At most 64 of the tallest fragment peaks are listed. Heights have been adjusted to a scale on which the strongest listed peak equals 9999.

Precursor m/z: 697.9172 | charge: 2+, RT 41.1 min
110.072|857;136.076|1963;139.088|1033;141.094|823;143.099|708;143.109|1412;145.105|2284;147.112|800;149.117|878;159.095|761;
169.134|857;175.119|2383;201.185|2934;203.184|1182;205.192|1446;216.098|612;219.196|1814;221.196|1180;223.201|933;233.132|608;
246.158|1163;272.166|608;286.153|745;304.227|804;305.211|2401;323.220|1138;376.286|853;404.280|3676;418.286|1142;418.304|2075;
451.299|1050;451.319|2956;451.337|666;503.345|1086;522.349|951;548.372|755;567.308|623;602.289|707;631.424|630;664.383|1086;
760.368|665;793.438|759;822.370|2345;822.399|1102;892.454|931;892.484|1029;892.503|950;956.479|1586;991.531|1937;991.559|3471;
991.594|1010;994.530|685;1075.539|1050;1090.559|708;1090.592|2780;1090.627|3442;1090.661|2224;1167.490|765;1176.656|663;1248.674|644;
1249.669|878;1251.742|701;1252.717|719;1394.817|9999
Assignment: [iTRAQ8plex]-VVVETLFQR
Certainty: confident
Elemental formula: C57[13C]7H107N16[15N]O17
Monoisotopic mass: 1393.8236 Da
Explained intensity: 18%
Cleavages seen: 4 of 8
From protein: Nuclear pore complex protein (NUP107, A0ABI7WW22)
Location: 251-259
Protein's organism: Felis catus
Precursor neutral mass: 1393.820 Da
Residues the ladder does not order: V3-E4, T5-Q8
Peak identities: y1 at 175.12, y5 at 664.38, y7 at 892.48, y8 at 991.56, b1 at 404.28, b2 at 503.35, y2-NH3 at 286.15, a1 at 376.29, intact tag at 305.21

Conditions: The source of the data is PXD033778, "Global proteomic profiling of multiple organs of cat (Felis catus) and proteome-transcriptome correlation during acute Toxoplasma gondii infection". The sample analysed here came from Felis catus. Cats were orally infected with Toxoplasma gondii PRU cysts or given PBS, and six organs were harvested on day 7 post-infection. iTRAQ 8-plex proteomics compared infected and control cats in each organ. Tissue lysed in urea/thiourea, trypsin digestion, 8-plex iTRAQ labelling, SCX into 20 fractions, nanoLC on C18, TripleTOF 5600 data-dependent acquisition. Sample conditions: time: 7 days post-infection. Proteolytic enzyme: trypsin. Instrument | TripleTOF 5600.